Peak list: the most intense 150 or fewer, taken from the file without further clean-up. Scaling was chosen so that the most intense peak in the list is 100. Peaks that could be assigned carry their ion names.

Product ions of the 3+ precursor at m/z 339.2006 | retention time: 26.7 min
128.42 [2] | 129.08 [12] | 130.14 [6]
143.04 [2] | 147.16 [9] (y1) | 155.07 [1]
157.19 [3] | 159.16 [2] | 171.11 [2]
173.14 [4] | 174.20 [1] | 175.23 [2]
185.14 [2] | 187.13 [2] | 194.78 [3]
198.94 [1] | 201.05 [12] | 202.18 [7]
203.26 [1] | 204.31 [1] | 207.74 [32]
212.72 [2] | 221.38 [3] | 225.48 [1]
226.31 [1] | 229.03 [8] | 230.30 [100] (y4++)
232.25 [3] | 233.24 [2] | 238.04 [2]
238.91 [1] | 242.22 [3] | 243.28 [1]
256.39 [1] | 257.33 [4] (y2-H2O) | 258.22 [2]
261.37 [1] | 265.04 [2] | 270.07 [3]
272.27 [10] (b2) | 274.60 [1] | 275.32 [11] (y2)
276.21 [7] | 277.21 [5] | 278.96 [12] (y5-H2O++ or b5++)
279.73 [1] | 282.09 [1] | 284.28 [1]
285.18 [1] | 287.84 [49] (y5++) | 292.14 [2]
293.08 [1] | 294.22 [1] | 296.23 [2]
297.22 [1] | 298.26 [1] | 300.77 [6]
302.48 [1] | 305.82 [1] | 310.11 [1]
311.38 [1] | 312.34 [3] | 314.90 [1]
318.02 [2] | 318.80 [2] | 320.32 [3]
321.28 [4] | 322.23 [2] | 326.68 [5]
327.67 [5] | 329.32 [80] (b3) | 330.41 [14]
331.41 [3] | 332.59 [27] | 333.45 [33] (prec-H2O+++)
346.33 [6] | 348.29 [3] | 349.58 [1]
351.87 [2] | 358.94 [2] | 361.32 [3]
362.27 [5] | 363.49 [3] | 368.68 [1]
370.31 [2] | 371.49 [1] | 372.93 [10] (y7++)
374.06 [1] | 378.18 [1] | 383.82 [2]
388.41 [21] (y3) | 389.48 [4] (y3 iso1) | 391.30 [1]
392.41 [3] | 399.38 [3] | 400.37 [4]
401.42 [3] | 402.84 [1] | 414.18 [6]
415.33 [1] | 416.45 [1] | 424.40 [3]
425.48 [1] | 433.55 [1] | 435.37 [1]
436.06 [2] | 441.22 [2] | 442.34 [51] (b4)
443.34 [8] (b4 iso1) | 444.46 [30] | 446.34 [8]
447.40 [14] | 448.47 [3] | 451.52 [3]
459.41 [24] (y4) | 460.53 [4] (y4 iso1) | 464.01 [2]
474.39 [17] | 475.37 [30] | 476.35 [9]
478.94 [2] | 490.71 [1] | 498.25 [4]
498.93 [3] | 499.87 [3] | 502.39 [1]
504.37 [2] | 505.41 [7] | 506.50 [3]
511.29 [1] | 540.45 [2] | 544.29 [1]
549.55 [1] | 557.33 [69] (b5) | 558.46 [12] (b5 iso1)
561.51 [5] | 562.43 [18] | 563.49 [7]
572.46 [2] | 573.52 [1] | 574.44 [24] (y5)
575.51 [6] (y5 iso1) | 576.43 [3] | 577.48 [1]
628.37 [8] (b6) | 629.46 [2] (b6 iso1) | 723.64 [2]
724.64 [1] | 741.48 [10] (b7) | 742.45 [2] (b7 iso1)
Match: RDGIDALKK [high, 99%]
Theoretical neutral mass: 1014.5822 Da; Precursor error: -2.2 ppm; Explained intensity: 53%; Bonds covered: 7 of 8; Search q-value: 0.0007; Protein: Ribosome-recycling factor (frr, Q8A5J0); Taxon: Bacteroides thetaiotaomicron; Measured neutral mass: 1014.580 Da; Residues the ladder does not order: R1-D2

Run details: Taxonomy: Bacteroides thetaiotaomicron. Experimental condition: strain: 3731. Peptides were generated by digestion with trypsin. Instrument = LTQ Orbitrap Classic; fragmentation = CID. The fragment scans are low resolution (about ±0.5 m/z).